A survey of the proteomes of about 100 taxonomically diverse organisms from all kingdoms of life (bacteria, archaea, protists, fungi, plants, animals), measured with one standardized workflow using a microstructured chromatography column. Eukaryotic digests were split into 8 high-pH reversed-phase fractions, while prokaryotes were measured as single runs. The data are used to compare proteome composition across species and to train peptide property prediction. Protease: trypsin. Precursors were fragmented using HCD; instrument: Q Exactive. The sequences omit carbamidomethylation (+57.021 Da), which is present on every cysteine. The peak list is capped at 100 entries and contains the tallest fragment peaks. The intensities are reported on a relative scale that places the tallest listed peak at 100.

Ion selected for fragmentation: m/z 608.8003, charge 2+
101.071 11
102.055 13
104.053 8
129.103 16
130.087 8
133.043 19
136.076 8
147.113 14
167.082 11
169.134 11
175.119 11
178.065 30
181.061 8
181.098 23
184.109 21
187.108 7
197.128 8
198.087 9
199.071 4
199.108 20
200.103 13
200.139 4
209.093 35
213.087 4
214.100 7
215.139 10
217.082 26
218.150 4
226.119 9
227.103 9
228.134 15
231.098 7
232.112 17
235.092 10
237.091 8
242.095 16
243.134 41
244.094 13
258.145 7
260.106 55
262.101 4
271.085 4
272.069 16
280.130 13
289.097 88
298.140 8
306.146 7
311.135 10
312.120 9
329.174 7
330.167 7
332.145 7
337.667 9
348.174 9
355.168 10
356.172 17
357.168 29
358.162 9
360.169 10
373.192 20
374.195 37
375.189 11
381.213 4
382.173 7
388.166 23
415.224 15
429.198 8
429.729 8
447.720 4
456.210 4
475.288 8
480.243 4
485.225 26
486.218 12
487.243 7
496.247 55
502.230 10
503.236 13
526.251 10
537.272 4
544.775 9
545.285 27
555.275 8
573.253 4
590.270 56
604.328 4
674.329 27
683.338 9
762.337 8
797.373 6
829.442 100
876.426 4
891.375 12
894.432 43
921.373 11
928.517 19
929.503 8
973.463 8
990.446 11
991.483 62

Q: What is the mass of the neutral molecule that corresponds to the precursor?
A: A neutral mass of 1215.586 Da follows from (m/z − 1.00728) × 2.

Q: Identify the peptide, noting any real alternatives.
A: CQVPQETVQK (99%)

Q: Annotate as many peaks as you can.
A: 147.11 y(1)+, 475.29 y(4)+, 604.33 y(5)+, 829.44 y(7)+, 415.22 y(7)++, 928.52 y(8)+, 289.10 b(2)+, 388.17 b(3)+, 485.23 b(4)+, 129.10 y(1)-H2O+, 130.09 y(1)-NH3+, 258.15 y(2)-NH3+, 271.09 b(2)-H2O+, 272.07 b(2)-NH3+, 133.04 a(1)+, 360.17 a(3)+, 330.17 int. ETV, 456.21 int. PQET, 555.28 int. PQETV, 683.34 int. PQETVQ, 101.07 immonium Q, 102.06 immonium E

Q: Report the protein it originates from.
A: Alanine--tRNA ligase (AARS1, A0A8V0ZSD4, Gallus gallus), residues 951 to 960.